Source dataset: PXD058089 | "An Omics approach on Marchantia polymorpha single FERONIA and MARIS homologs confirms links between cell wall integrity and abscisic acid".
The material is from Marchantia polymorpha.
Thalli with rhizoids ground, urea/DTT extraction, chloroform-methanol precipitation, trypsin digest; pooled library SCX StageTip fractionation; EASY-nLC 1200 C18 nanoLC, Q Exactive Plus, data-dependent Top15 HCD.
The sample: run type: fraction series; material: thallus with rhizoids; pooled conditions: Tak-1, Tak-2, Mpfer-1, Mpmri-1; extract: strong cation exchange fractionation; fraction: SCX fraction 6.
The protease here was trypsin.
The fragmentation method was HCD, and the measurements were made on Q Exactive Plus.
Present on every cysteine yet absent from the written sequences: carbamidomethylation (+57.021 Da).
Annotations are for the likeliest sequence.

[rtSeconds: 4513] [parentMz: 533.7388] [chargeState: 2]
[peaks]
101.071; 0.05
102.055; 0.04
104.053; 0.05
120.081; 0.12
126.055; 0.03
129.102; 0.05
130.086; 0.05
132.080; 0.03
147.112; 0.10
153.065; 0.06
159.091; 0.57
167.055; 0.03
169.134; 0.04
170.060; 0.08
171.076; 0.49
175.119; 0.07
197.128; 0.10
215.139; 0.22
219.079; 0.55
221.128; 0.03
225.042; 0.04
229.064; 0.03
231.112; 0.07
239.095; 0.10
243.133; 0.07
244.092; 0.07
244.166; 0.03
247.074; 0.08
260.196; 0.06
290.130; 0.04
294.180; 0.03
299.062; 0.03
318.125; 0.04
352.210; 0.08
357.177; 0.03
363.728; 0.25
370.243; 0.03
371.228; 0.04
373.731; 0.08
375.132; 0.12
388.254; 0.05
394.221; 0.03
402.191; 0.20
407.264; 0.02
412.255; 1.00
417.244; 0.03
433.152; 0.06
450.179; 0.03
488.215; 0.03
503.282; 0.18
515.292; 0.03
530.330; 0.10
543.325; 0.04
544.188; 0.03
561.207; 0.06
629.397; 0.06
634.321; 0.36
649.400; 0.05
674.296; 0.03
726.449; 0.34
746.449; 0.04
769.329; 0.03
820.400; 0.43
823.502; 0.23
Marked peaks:
  101.07 imm(Q)
  104.05 imm(M)
  129.10 y_1-H2O
  130.09 y_1-NH3
  147.11 y_1
  159.09 imm(W)
  219.08 a_2
  229.06 b_2-H2O
  247.07 b_2
  260.20 y_2
  357.18 int. DQI
  370.24 y_3-H2O
  371.23 y_3-NH3
  375.13 int. MDQ
  388.25 y_3
  402.19 y_6-NH3 2+
  433.15 b_3
  488.22 int. MDQI
  503.28 y_4
  561.21 int. WMDQ
  634.32 y_5
  820.40 y_6
Match: DMWMDQIK [near certain, 99%]
Modifications: none; Molecular formula: C46H71N11O14S2; Mass error: +0.7 ppm; Intensity explained: 42%; Protein match: SAP domain-containing protein (AXG93_4363s1020, A0A176W2N2); Organism: Marchantia polymorpha; Precursor neutral mass: 1065.463 Da
Looks chimeric with: ELPPVLIER [z=2] - y_1 175.12, b_2 243.13, y_3 417.24, y_4 530.33, y_5 629.40, y_6 726.45, y_7 823.50